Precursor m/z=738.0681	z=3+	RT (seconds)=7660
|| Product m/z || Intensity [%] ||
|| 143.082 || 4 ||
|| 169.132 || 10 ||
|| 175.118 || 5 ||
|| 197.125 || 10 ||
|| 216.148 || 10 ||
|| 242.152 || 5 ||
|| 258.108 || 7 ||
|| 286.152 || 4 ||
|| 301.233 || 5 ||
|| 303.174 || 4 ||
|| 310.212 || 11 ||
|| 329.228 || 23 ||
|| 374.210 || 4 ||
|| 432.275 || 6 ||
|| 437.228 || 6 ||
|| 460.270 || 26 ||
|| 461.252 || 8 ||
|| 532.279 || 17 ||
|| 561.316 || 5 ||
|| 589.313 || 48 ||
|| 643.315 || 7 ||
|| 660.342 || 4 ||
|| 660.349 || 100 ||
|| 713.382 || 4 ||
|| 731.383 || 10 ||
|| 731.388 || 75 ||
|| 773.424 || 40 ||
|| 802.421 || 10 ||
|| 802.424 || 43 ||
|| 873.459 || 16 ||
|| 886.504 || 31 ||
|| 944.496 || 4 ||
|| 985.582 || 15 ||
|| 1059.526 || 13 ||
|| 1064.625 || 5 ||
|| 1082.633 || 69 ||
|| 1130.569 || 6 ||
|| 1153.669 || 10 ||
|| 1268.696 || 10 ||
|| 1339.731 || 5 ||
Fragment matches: 175.118 y1, 303.174 y3, 374.210 y4, 461.252 y5, 532.279 y6, 660.342 y7, 773.424 y8, 886.504 y9, 985.582 y10, 1082.633 y11, 1153.669 y12, 1268.696 y13, 1339.731 y14, 216.148 b1, 329.228 b2, 460.270 b3, 589.313 b4, 660.349 b5, 731.388 b6, 802.424 b7, 873.459 b8, 944.496 b9, 1059.526 b10, 1130.569 b11, 286.152 y3-NH3, 643.315 y7-NH3, 1064.625 y11-H2O, 713.382 b6-H2O, 301.233 a2, 432.275 a3, 561.316 a4, 143.082 internal-AA, 242.152 internal-LQ, 258.108 internal-AAD, 310.212 internal-PVI
Hits: {"(itraq4)-AIMEAAAAADAPVILQASAGAR": "almost certain"}
Modifications: an iTRAQ 4-plex tag on the N-terminus
Molecular formula: C92[13C]3H162N27[15N]O30S
Share of listed intensity explained: 93%
Taxon: Acidithiobacillus ferrooxidans
Precursor neutral mass: 2211.182 Da
Residues the ladder does not order: G20-A21

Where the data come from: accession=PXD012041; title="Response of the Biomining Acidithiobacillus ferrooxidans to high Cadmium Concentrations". Organism: Acidithiobacillus ferrooxidans ATCC 53993. Recorded for this sample: strain: ATCC 53993; material: cells; itraq mix: control (114), adapted to 100 mM CdSO4 (115), 60 min shock in 75 mM CdSO4 (116). Digested with trypsin. Spectrometer: TripleTOF 5600.